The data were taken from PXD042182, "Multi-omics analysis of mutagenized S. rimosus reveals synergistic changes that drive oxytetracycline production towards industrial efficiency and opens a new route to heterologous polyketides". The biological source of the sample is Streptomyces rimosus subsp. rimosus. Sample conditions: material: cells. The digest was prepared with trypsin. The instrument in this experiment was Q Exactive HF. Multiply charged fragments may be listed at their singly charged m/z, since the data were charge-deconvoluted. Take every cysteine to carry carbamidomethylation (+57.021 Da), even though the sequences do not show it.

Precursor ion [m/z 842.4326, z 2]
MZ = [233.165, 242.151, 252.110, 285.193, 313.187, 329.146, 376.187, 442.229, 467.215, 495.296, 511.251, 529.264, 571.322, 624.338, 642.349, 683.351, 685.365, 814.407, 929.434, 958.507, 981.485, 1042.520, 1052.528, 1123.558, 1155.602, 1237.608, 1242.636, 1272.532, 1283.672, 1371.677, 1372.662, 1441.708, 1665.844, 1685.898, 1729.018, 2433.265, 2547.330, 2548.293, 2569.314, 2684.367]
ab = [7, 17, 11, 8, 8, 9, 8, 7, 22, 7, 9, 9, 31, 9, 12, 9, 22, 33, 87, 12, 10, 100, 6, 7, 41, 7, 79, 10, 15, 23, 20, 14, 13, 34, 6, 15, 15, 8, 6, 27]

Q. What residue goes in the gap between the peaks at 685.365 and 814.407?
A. gap=129.042; residue=glutamate (E); residue mass=129.043

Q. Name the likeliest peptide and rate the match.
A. LGAAESLLDENPEAVR
Confidence in the match: high, 99%
Also possible: nothing close

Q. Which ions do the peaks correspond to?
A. 242.151 b3, 285.193 a4, 313.187 b4, 329.146 internal GAAE, 442.229 b5, 511.251 b6-H2O, 529.264 b6, 571.322 y5, 624.338 b7-H2O, 642.349 b7, 685.365 y6, 814.407 y7, 929.434 y8, 981.485 b10-H2O, 1042.520 y9, 1155.602 y10, 1242.636 y11, 1371.677 y12

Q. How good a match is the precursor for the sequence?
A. With a calculated m/z of 842.4310, the error comes to +1.9 ppm.

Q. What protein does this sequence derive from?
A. histidine kinase (desK7, A0ABY3Z2I2), residues 263 to 278.

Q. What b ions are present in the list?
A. b3, b4, b5, b6 and b7.

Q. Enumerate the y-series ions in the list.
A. y5, y6, y7, y8, y9, y10, y11 and y12.